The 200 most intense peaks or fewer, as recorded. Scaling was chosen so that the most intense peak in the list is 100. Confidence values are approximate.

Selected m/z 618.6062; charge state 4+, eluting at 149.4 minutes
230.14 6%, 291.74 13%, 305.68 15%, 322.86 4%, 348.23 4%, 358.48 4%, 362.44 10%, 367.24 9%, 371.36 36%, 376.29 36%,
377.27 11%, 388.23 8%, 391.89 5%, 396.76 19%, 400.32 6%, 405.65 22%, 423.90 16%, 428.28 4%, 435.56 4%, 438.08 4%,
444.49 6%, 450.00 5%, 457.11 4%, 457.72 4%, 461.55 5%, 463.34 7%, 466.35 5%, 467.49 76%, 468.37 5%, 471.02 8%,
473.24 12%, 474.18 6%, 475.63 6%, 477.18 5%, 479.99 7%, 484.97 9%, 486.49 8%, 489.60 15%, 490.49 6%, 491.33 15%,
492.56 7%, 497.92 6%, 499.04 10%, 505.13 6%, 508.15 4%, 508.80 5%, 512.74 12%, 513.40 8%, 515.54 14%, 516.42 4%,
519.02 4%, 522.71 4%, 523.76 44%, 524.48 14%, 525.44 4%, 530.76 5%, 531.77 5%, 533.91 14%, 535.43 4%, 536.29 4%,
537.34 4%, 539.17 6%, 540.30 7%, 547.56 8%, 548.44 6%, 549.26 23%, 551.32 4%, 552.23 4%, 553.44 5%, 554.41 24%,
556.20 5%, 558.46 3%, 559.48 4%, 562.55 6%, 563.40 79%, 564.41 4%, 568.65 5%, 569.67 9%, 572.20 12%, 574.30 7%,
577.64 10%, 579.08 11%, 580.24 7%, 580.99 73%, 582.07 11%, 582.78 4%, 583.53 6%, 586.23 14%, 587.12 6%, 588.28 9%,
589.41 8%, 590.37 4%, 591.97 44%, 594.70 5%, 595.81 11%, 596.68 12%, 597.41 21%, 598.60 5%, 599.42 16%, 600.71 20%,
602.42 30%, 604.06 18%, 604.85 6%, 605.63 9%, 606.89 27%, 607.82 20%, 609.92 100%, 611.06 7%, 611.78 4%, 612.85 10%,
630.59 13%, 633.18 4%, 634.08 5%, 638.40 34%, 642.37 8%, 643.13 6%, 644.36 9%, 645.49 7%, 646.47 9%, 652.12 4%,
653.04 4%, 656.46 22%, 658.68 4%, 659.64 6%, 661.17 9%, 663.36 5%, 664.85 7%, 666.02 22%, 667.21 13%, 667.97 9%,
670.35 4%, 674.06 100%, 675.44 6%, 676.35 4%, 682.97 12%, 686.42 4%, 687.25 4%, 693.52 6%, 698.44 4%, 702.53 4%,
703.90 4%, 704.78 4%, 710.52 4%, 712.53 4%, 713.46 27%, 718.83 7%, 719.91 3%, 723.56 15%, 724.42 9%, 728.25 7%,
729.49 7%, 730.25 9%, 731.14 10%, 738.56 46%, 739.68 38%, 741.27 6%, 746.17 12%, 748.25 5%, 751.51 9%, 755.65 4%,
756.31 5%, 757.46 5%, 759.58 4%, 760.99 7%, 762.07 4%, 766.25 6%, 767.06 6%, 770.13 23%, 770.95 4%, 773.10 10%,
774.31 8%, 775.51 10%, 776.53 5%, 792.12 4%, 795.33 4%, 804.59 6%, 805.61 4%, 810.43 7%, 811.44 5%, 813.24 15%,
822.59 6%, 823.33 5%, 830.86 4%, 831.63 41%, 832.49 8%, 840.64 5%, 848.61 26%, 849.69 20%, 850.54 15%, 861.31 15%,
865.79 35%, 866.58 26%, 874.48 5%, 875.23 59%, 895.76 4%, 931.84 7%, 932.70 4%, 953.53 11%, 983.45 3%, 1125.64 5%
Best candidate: (tmt)-QDHLSWEWNLSIK(tmt)K(tmt) (high)
Chemical formula: C106[13C]12H182N25[15N]3O29; Error: +0.6 ppm; Explained intensity: 28%; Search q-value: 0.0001; Observed mass: 2470.396 Da
Fragment matches: 305.68 b3++, 362.44 b4++, 376.29 y1, 377.27 y1 M+1, 467.49 y4++, 473.24 b2, 499.04 b6++, 563.40 b7++, 580.99 y6++, 656.46 b8++, 674.06 y7++, 713.46 b9++, 723.56 b4, 724.42 b4 M+1, 738.56 y8++, 770.13 b10++, 810.43 b5, 831.63 y9++, 875.23 y10++, 1125.64 b7

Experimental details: Sample: Homo sapiens. Conditions of this sample: run type: fraction series; strain: Jurkat; material: cells; health: T-cell acute lymphoblastic leukemia cell line; time: 4 hours; tmt channels: vehicle (DMSO) x3, ALV1 1 µM, ALV2 1 µM; fraction: 10. The proteins were cleaved with trypsin. Instrument and fragmentation method: Orbitrap Fusion Lumos, CID. Fragment masses are of low resolution, good to about 0.5 m/z.